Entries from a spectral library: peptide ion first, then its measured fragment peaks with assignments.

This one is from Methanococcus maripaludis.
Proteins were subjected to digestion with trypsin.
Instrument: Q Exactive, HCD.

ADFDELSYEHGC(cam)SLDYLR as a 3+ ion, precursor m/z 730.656
-----
158.0929  11 y1-NH3+
159.0768  21 a2+
171.1130  11
173.1292  9 internal LS-CO
175.1195  59 y1+
183.1132  10 internal LS-H2O
185.1651  14
187.0719  25 b2+
187.1445  14
201.1236  17 internal LS
215.1393  17
223.1081  12 internal SY-CO
229.1189  13 internal LD
235.1086  36 internal DF-CO
245.0784  21 internal DE
249.1602  15
251.1034  9 internal SY
263.1035  34 internal DF
274.1879  10
288.2034  9 y2+
303.3898  14
311.1718  16
335.1723  12
358.1600  8 internal DEL
392.1456  15 internal FDE
397.1731  10
415.1827  9
449.1676  10 b4+
451.2675  100 y3+
489.2565  20
560.7653  40 y9++
566.2957  37 y4+
602.3413  19
625.2847  9 y10++
687.4173  21
701.4128  9
706.8181  24 y11++
717.4042  16
719.4129  11
750.3347  57 y12++
758.4161  15
764.4299  15
766.4110  13 y6+
806.8759  31 y13++
815.4496  13
816.4683  12
862.3882  17 y14-H2O++
871.3976  19 y14++
874.5050  21
875.5015  22
876.4831  9
926.4404  15 y7+
928.9129  30 y15++
945.5366  11
946.5444  36
983.4635  61 y8+
1000.5325  31
1002.4443  12 y16++
1003.5322  11
1028.6169  9
1120.5198  35 y9+
1127.6903  14
1249.5657  15 y10+
1499.6714  9 y12+
-----
Assignment confidence: very high, 99%

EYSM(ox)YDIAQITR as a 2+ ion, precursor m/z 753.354
-----
108.8327  4
110.0719  4
127.0872  12
129.1028  8
136.0399  7
136.0762  23 imm. Y
143.0820  5
153.0663  13
154.0504  18
158.0929  4 y1-NH3+
171.0770  9
175.1196  29 y1+
200.0382  9
200.1035  4 internal AQ
213.0877  4
217.0649  10 internal SM(ox)-H2O
217.0826  4
218.0490  6
220.0976  4
235.0755  28 internal SM(ox)
247.1085  23
259.1409  7 y2-NH3+
265.1191  59 a2+
275.1033  13 b2-H2O+
276.1675  31 y2+
283.1122  6 internal M(ox)Y-CO
293.1139  10 b2+
311.1068  6 internal M(ox)Y
313.1878  5 internal IAQ
316.1305  4
334.1407  6
344.1252  15
362.1356  26 b3-H2O+
380.1512  4
389.2517  28 y3+
398.1391  7 internal YSM(ox)
399.1677  15
408.1235  4
417.1781  5
426.1342  9 internal M(ox)YD
491.1610  31
509.1717  19 b4-H2O+
513.1667  11 internal SM(ox)YD
517.3110  31 y4+
531.7844  6
566.2952  6
571.3214  5 y5-NH3+
575.3002  7
588.3481  94 y5+
701.4324  69 y6+
703.3420  5
712.3477  15
723.2646  10
787.2615  10 b6-H2O+
799.4353  4 y7-NH3+
816.4595  93 y7+
846.4109  6
962.5012  4 y8-NH3+
979.5231  100 y8+
989.5106  4
1062.5613  15 y9-CH4SO+
1126.5597  8 y9+
1149.5933  32 y10-CH4SO+
1213.5919  15 y10+
-----
Assignment confidence: very high, 99%

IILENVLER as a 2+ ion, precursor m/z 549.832
-----
84.0816  5
86.0973  100 imm. L/I
96.9400  3
102.0556  1 imm. E
110.0719  2
112.0877  1 imm. R-NH3
120.0813  7
127.0870  5
129.1026  3
136.0762  1
158.0933  2 y1-NH3+
173.1290  5
175.1195  18 y1+
177.1026  9
183.1131  1
183.1499  1
186.1242  1
187.1081  7
199.1810  65 a2+
201.1239  1
205.0975  6
213.0874  3
215.1033  5
215.1398  5 internal LE-CO
227.1760  29 b2+
243.1346  4 internal LE
271.1767  2
274.1188  4
284.1977  2
292.1296  4
303.3948  2
304.1618  3 y2+
312.1562  2
314.1724  1
340.2607  1 b3+
357.1788  3 internal LEN
359.2085  1
369.1999  3
395.2058  2
400.2205  2 y3-NH3+
417.2465  6 y3+
456.2468  2 internal LENV
500.2415  5
508.2896  1
516.3162  3 y4+
527.7985  1
587.3281  1
613.3259  8 y5-NH3+
630.3577  18 y5+
636.3459  5
693.3693  23
700.4112  1
701.4152  2
741.4078  2
759.4012  24 y6+
767.3999  3
784.4289  2
806.4570  3
836.4657  1
855.4592  2 y7-NH3+
866.4641  1
872.4854  73 y7+
893.4852  4
985.5701  8 y8+
-----
Assignment confidence: very high, 99%

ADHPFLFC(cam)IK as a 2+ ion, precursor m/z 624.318
-----
86.0972  68 imm. L/I
101.0716  7
110.0719  100 imm. H
113.0716  7
120.0812  55 imm. F
127.0870  13
129.1027  14 y1-H2O+
130.0866  10 y1-NH3+
133.0434  12 imm. C(cam)
136.0763  6
143.1183  20
147.1131  17 y1+
156.0772  23
171.1132  21
173.1289  7
175.1193  17
185.1653  14
187.1445  69
199.1809  6
201.1237  7
213.1602  6
215.1395  33
217.1346  6 internal PF-CO
219.1496  20
235.1193  8 internal HP
245.1293  13 internal PF
247.1447  12
253.0934  9 internal DH
260.1974  10 y2+
273.1600  7
281.0882  7
296.1362  5 a3+
303.3946  7
306.1203  34 b3-H2O+
318.1819  24
324.1309  52 b3+
328.2235  5
358.2135  15 internal PFL
389.2531  6
417.2500  7
420.2282  18 y3+
421.1897  8 internal LFC(cam)
462.7556  9 y7++
505.2835  7 internal PFLF
522.2784  15
547.3206  9
567.2975  17 y4+
568.2527  6 b5+
618.3580  24
665.3131  11 internal PFLFC(cam)
680.3823  9 y5+
681.3311  8 b6+
722.3559  7
733.3854  34
750.3906  9
778.4023  6 internal PFLFC(cam)I
827.4517  12 y6+
828.4118  8 b7+
832.4540  53
897.4318  5
924.5027  66 y7+
931.5219  18
988.4338  7 b8+
1078.5884  13
-----
Assignment confidence: very high, 99%

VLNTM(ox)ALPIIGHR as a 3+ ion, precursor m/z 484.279
-----
120.0813  20
127.0871  30
129.1028  12
130.0656  32
144.1136  5
158.0926  5 y1-NH3+
159.0919  7
175.1195  36 y1+
183.1499  15
185.1653  28 a2+
197.1288  9
211.1443  6
213.1600  8 b2+
215.1398  10
216.0981  5
240.1711  20
242.1499  4
268.1659  6
274.1879  22
285.1928  6
303.2140  5
303.3996  7
320.1278  6 internal TM(ox)A
346.2212  7
346.7146  10 y6++
363.1331  5 internal NTM(ox)
369.2010  21 y3+
389.2146  5
426.2195  5
428.2533  5 b4+
434.1720  7 internal NTM(ox)A
439.2664  10
449.2249  6
450.2841  7
455.2322  5
456.2924  4
462.5617  4
464.2328  6
468.2377  8
468.5679  9
469.9086  18
472.5646  5
474.2401  16
476.2610  5
478.2403  18
478.5698  38
482.2849  33 y4+
493.2892  11
536.2850  10
551.3293  4
594.3371  11
595.3742  8 y5+
624.8076  5
628.3126  6 b6-H2O+
629.2980  7 b6-NH3+
646.3240  6 b6+
665.3721  6
675.3950  4 y6-NH3+
690.3624  7
691.3544  8
692.4216  100 y6+
708.3807  7
805.5040  5 y7+
876.5411  9 y8+
-----
Assignment confidence: very high, 99%